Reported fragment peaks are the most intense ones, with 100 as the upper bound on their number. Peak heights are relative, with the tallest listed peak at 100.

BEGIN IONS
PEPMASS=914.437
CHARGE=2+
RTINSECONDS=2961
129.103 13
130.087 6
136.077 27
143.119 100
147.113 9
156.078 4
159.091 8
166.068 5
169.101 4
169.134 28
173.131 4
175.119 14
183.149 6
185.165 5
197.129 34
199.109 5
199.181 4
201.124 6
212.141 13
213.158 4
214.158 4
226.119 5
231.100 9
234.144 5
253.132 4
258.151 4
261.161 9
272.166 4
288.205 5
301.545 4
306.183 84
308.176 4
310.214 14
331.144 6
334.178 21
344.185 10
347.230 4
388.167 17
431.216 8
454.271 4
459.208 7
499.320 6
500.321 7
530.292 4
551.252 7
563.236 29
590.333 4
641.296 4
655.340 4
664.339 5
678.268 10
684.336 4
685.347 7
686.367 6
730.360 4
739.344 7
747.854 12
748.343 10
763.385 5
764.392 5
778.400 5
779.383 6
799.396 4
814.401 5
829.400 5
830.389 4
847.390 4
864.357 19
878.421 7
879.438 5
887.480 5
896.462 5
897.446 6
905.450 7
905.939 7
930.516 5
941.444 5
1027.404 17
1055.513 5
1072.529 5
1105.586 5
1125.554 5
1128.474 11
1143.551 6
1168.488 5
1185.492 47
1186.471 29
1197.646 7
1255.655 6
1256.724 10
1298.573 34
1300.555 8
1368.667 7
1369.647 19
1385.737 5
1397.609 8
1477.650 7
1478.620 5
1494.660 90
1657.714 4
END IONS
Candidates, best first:
1. [Carbamidomethyl]-IYPVLGTYWDNC[Carbamidomethyl]NR, probability 80%
Peak labels:
* 136.077 = Imm-Y
* 143.119 = a1+
* 159.091 = Imm-W
* 169.134 = int PV-CO
* 175.119 = y1+
* 197.129 = int PV
* 306.183 = a2+
* 310.214 = int PVL
* 334.178 = b2+
* 530.292 = b4+
* 563.236 = y4+
* 678.268 = y5+
* 739.344 = y12-NH3++
* 747.854 = y12++
* 864.357 = y6+
* 1027.404 = y7+
* 1128.474 = y8+
* 1185.492 = y9+
* 1298.573 = y10+
* 1397.609 = y11+
* 1477.650 = y12-NH3+
* 1494.660 = y12+
* 1657.714 = y13+

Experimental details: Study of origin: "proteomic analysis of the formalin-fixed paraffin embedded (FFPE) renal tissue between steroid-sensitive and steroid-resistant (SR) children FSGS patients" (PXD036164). Organism(s): Homo sapiens. Experimental condition: material: kidney biopsy, formalin-fixed paraffin-embedded; clinical group: focal segmental glomerulosclerosis (children). Proteolysis: trypsin. Instrument: Q Exactive HF (fragmentation by HCD).